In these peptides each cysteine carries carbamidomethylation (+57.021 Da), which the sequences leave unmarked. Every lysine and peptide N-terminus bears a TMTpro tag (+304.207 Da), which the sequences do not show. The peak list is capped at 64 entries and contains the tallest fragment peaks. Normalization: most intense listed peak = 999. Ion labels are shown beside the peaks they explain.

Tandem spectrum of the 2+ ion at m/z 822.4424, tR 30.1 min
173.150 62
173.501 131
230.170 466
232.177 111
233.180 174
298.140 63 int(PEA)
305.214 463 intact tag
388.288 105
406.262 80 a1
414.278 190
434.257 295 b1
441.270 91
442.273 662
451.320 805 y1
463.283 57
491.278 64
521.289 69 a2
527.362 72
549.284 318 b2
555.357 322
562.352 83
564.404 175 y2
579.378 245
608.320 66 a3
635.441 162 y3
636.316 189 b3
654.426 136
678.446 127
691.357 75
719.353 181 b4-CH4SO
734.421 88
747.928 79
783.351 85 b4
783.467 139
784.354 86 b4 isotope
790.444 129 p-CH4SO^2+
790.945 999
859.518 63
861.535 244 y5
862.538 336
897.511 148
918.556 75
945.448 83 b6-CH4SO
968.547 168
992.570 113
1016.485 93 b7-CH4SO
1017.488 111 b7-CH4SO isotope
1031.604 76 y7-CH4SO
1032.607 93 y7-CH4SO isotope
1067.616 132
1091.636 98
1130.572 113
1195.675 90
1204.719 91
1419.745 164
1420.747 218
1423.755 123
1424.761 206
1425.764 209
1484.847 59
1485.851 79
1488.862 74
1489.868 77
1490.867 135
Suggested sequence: EDSM[Oxidation]PEALK
Posterior probability: 0.99
Theoretical neutral mass: 1642.8733 Da
Explained intensity: 35%
Protein: FERM, ARHGEF and pleckstrin domain-containing protein 1 (Farp1, F1LYQ8)
Residues: 576-584

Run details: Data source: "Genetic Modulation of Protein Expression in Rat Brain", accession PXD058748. This sample is of Rattus norvegicus origin. Peptides were generated by digestion with trypsin. Instrument: Orbitrap Fusion; fragmentation: HCD.